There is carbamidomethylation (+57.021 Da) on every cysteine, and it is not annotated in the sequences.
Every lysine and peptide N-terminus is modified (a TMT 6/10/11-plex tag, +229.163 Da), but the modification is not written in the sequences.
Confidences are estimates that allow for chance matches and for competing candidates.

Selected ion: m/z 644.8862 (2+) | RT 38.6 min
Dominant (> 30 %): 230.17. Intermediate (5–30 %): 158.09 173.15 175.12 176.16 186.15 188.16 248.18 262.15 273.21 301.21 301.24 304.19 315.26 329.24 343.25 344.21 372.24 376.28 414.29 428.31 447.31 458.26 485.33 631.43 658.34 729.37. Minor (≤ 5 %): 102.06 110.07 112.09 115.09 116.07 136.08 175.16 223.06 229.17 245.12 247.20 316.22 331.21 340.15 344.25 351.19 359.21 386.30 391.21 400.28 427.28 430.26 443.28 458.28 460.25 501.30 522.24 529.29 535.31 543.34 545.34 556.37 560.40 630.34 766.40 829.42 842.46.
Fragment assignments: y1 +K 376.28, y2 +A 447.31, y3 +I 560.40, y4 +A 631.43, y4 2+ 316.22, b1 +N 344.21, b2 +N 458.26, b3 +A 529.29, b4 +E 658.34, b5 +A 729.37, b6 +I 842.46, a2 430.26, a3 501.30, a4 630.34, immonium E 102.06, intact tag 230.17
Interpretation: NNAEAIAK
Probability: 99%
Close rivals: none
PTMs: only the fixed ones; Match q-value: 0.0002; Measured neutral mass: 1287.758 Da

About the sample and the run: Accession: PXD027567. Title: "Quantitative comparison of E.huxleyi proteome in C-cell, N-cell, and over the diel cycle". Sample from Emiliania huxleyi. The peptides come from proteins digested with trypsin. Instrument: Q Exactive HF; fragmentation: HCD.